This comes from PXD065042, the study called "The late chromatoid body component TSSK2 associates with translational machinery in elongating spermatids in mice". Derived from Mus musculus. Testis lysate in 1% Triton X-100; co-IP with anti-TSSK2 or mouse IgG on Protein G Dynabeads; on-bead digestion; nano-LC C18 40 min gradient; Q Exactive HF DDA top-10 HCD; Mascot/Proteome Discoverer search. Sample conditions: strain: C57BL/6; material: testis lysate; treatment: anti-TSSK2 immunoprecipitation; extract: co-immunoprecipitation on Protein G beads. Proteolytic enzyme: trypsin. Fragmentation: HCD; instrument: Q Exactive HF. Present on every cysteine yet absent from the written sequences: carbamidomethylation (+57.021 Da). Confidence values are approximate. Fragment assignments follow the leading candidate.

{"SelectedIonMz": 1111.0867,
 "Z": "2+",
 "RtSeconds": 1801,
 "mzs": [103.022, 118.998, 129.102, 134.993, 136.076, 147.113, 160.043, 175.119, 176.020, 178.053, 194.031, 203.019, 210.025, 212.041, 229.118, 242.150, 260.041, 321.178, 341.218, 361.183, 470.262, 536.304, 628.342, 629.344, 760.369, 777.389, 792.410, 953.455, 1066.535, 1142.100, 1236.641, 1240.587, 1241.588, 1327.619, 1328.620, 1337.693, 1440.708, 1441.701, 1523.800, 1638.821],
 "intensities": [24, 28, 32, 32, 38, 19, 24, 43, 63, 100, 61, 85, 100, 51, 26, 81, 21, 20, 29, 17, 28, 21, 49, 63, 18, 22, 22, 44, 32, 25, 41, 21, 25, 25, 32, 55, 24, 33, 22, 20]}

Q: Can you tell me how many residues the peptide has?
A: A total of 21 residues.

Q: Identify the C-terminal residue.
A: Lysine, written K.

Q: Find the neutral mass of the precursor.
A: Computed: 2220.159 Da. Method: (m/z − 1.00728) × 2.

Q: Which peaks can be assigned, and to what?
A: 147.113 (y1+); 321.178 (y3+); 536.304 (y5+); 953.455 (y9+); 1066.535 (y10+); 1236.641 (y12+); 1337.693 (y13+); 1523.800 (y15+); 1638.821 (y16+); 242.150 (b2+); 341.218 (b3+); 470.262 (b4+); 129.102 (y1-H2O+)

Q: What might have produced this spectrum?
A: LQVELDSVTGLLSQSDSKSSK (prob. 0.99)

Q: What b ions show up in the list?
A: b2, b3 and b4.

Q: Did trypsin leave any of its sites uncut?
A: It contains 1, located after K18.

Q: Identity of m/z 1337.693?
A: Assignment for m/z 1337.693: y13+, i.e. the last 13 residues (TGLLSQSDSKSSK), charge 1+.